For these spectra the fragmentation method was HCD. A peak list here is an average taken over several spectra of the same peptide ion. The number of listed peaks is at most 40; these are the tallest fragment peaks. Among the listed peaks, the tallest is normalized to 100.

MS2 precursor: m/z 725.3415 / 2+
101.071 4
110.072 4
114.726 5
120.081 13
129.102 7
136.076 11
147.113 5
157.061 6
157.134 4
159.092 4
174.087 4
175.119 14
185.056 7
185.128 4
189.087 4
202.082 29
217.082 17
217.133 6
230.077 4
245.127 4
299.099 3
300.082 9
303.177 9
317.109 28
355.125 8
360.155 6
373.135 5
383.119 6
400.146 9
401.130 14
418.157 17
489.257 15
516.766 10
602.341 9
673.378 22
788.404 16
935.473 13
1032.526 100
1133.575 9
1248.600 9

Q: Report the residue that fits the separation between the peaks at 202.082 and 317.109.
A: The peaks are 115.027 apart, matching aspartate (D) with residue mass 115.027.

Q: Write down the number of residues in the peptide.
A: Residue count: 12.

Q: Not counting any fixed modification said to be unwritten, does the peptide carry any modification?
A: The answer is no.

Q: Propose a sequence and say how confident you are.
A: SNDTPFDALWQR [confident]

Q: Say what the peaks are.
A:
175.119: y1+ +R
303.177: y2+ +Q
489.257: y3+ +W
602.341: y4+ +L
673.378: y5+ +A
788.404: y6+ +D
935.473: y7+ +F
1032.526: y8+ +P
516.766: y8++
1133.575: y9+ +T
1248.600: y10+ +D
202.082: b2+ +SN
317.109: b3+ +D
418.157: b4+ +T
185.056: b2-NH3+
299.099: b3-H2O+
300.082: b3-NH3+
400.146: b4-H2O+
401.130: b4-NH3+
174.087: a2+
157.134: internal-AL-CO
185.128: internal-AL
189.087: internal-DT-CO
217.082: internal-DT
217.133: internal-PF-CO
230.077: internal-ND
245.127: internal-PF
360.155: internal-PFD
101.071: imm Q
120.081: imm F
159.092: imm W

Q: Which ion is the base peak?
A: The signal at m/z 1032.526 corresponds to y8+, namely the last 8 residues (PFDALWQR), charge 1+.

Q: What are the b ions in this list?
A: b2, b3 and b4.

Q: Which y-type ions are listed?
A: y1, y2, y3, y4, y5, y6, y7, y8, y9 and y10.